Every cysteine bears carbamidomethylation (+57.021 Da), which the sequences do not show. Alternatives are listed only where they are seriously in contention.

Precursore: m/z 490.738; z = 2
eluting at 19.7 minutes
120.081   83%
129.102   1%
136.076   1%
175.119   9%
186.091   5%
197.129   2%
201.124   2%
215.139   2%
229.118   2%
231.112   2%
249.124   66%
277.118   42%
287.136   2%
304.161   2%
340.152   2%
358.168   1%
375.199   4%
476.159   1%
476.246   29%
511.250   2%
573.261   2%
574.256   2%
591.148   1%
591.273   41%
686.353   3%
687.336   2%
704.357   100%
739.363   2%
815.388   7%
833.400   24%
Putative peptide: FELDTAER - near certain
Matched intensity: 95%
Bonds covered: 7 of 7
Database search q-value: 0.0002
Fragment assignments:
120.081   83% Imm-F
129.102   1% n/a
136.076   1% n/a
175.119   9% y1
186.091   5% n/a
197.129   2% n/a
201.124   2% int LD-28
215.139   2% n/a
229.118   2% int LD
231.112   2% n/a
249.124   66% a2
277.118   42% b2
287.136   2% y2-17
304.161   2% y2
340.152   2% n/a
358.168   1% y3-17
375.199   4% y3
476.159   1% n/a
476.246   29% y4
511.250   2% n/a
573.261   2% y5-18
574.256   2% n/a
591.148   1% n/a
591.273   41% y5
686.353   3% y6-18
687.336   2% y6-17
704.357   100% y6
739.363   2% n/a
815.388   7% y7-18
833.400   24% y7

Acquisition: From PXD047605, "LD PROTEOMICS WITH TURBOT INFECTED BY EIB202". The specimen is from Scophthalmus maximus. Proteins were digested with trypsin. Spectra from Q Exactive HF, fragmentation method HCD.